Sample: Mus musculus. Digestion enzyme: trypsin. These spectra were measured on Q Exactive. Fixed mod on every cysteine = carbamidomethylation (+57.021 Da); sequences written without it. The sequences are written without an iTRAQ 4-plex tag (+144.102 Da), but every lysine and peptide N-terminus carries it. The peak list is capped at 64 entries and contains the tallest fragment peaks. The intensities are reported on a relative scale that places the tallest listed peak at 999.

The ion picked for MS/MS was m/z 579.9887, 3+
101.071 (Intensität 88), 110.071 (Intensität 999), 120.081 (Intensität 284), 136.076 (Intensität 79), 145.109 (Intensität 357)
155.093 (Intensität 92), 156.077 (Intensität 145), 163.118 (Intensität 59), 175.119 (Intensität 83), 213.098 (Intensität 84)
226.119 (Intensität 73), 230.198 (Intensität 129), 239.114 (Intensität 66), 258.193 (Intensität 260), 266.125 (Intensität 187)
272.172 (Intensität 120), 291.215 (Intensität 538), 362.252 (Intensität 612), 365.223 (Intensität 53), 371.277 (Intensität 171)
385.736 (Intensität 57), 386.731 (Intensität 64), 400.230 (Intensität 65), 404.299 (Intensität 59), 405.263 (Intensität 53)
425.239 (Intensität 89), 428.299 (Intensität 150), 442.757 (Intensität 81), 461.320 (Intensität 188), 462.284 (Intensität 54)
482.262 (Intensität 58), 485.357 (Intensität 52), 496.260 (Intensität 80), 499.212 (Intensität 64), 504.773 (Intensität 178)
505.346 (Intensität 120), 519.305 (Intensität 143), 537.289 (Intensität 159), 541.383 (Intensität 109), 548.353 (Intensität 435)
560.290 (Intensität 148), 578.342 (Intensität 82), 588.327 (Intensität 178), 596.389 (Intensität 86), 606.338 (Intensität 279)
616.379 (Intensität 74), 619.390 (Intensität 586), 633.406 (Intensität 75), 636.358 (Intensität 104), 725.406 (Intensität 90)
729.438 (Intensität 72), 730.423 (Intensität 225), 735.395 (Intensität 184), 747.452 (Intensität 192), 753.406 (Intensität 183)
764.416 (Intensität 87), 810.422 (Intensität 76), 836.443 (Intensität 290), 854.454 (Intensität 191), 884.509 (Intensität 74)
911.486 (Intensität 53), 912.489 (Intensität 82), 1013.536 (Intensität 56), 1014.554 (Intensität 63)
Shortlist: {"LFGGSFTHQASVAK": "99%"}
Modifications: only the fixed ones; Calculated monoisotopic mass: 1736.9453 Da; Intensity explained: 72%; Precursor neutral mass: 1736.944 Da
Ions assigned:
101.071 (Intensität 88) (immonium Q), 110.071 (Intensität 999) (immonium H), 120.081 (Intensität 284) (immonium F), 136.076 (Intensität 79) (?), 145.109 (Intensität 357) (whole tag)
155.093 (Intensität 92) (?), 156.077 (Intensität 145) (?), 163.118 (Intensität 59) (?), 175.119 (Intensität 83) (?), 213.098 (Intensität 84) (?)
226.119 (Intensität 73) (?), 230.198 (Intensität 129) (a1), 239.114 (Intensität 66) (internal-TH), 258.193 (Intensität 260) (b1), 266.125 (Intensität 187) (internal-HQ)
272.172 (Intensität 120) (?), 291.215 (Intensität 538) (y1), 362.252 (Intensität 612) (y2), 365.223 (Intensität 53) (y6-H2O 2+), 371.277 (Intensität 171) (?)
385.736 (Intensität 57) (?), 386.731 (Intensität 64) (?), 400.230 (Intensität 65) (?), 404.299 (Intensität 59) (?), 405.263 (Intensität 53) (b2)
425.239 (Intensität 89) (?), 428.299 (Intensität 150) (?), 442.757 (Intensität 81) (y7 2+), 461.320 (Intensität 188) (y3), 462.284 (Intensität 54) (b3)
482.262 (Intensität 58) (?), 485.357 (Intensität 52) (?), 496.260 (Intensität 80) (b8 2+), 499.212 (Intensität 64) (?), 504.773 (Intensität 178) (?)
505.346 (Intensität 120) (?), 519.305 (Intensität 143) (b4), 537.289 (Intensität 159) (?), 541.383 (Intensität 109) (?), 548.353 (Intensität 435) (y4)
560.290 (Intensität 148) (b9 2+), 578.342 (Intensität 82) (a5), 588.327 (Intensität 178) (b5-H2O), 596.389 (Intensität 86) (?), 606.338 (Intensität 279) (b5)
616.379 (Intensität 74) (?), 619.390 (Intensität 586) (y5), 633.406 (Intensität 75) (?), 636.358 (Intensität 104) (?), 725.406 (Intensität 90) (a6)
729.438 (Intensität 72) (y6-H2O), 730.423 (Intensität 225) (y6-NH3), 735.395 (Intensität 184) (b6-H2O), 747.452 (Intensität 192) (y6), 753.406 (Intensität 183) (b6)
764.416 (Intensität 87) (?), 810.422 (Intensität 76) (?), 836.443 (Intensität 290) (b7-H2O), 854.454 (Intensität 191) (b7), 884.509 (Intensität 74) (y7)
911.486 (Intensität 53) (?), 912.489 (Intensität 82) (?), 1013.536 (Intensität 56) (?), 1014.554 (Intensität 63) (?)